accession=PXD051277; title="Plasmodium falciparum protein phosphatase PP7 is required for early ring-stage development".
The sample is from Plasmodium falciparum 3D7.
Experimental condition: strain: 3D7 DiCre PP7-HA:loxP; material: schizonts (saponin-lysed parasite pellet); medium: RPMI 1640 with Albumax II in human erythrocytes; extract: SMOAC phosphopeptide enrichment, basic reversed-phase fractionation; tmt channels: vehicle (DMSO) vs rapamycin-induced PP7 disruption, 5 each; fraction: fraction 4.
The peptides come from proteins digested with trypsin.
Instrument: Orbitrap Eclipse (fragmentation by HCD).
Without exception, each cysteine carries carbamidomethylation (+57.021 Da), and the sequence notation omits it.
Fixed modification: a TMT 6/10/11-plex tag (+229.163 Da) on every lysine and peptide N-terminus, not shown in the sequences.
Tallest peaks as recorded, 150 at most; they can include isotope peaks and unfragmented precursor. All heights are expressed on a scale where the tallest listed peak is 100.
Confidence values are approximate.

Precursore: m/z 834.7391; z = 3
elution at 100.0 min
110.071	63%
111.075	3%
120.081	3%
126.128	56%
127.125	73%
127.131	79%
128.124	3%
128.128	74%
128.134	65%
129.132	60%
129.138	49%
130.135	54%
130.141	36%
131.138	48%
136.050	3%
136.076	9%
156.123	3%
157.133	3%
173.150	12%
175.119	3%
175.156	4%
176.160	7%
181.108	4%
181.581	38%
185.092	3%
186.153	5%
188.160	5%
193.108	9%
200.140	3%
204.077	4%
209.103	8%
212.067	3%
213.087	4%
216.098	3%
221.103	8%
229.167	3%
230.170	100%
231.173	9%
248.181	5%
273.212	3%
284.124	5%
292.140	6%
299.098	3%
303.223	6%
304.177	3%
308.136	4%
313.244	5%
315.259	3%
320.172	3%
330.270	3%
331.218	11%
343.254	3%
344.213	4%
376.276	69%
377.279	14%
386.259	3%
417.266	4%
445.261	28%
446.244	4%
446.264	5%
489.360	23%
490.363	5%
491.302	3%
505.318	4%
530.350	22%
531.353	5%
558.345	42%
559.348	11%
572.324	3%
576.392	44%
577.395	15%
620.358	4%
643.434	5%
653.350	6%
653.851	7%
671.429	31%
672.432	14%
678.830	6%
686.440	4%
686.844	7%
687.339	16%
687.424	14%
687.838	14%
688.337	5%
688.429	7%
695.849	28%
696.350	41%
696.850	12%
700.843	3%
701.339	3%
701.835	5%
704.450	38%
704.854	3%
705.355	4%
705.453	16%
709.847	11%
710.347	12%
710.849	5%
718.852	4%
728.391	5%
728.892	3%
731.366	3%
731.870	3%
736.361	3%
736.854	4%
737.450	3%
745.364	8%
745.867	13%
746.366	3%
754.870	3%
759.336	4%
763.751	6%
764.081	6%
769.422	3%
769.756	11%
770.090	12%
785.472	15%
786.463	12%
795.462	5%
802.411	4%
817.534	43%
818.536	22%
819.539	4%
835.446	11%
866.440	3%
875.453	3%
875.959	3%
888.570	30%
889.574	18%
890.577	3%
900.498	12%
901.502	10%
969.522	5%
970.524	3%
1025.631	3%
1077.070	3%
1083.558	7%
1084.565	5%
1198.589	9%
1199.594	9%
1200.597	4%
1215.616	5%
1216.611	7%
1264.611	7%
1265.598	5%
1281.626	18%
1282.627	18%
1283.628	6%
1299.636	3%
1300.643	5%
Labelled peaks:
376.28  y1
489.36  y2
576.39  y3
704.45  y4
817.53  y5
888.57  y6
1025.63  y7
331.22  b1
445.26  b2
558.35  b3
671.43  b4
785.47  b5
900.50  b6
686.44  y4-H2O
687.42  y4-NH3
344.21  y4-NH3^2
709.85  y10-NH3^2
969.52  b7-H3PO4
1083.56  b8-H3PO4
1198.59  b9-H3PO4
303.22  a1
417.27  a2
530.35  a3
643.43  a4
181.11  internal HA-CO
209.10  internal HA
216.10  internal QS
110.07  Imm-H
230.17  tag ion
126.13  reporter ion
127.13  reporter ion
127.13  reporter ion
128.12  reporter ion
128.13  reporter ion
128.13  reporter ion
129.13  reporter ion
129.14  reporter ion
130.14  reporter ion
130.14  reporter ion
131.14  reporter ion
111.08  Imm-H+i
231.17  tag ion+i
377.28  y1+i
446.26  b2+i
490.36  y2+i
531.35  a3+i
559.35  b3+i
577.40  y3+i
672.43  b4+i
688.43  y4-NH3+i
705.45  y4+i
710.35  y10-NH3^2+i
710.85  y10-NH3^2+2i
818.54  y5+i
819.54  y5+2i
889.57  y6+i
890.58  y6+2i
901.50  b6+i
970.52  b7-H3PO4+i
1084.57  b8-H3PO4+i
1199.59  b9-H3PO4+i
1200.60  b9-H3PO4+2i
Proposed sequence: TNIINDS[Phospho]NDT[Phospho]HALQSLK
Match confidence: 0.99
Could also be: nothing close
Formula: C94[13C]8H172N26[15N]2O40P2
Calculated monoisotopic mass: 2501.1970 Da
Intensity explained: 72%
Backbone bonds with an ion: 13 of 16
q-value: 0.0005
Protein: Zinc finger protein, putative (PF3D7_1468400, A0A144A3J8)
Taxon: Plasmodium falciparum
Neutral mass: 2501.195 Da
Order not shown by the fragments: S7-T10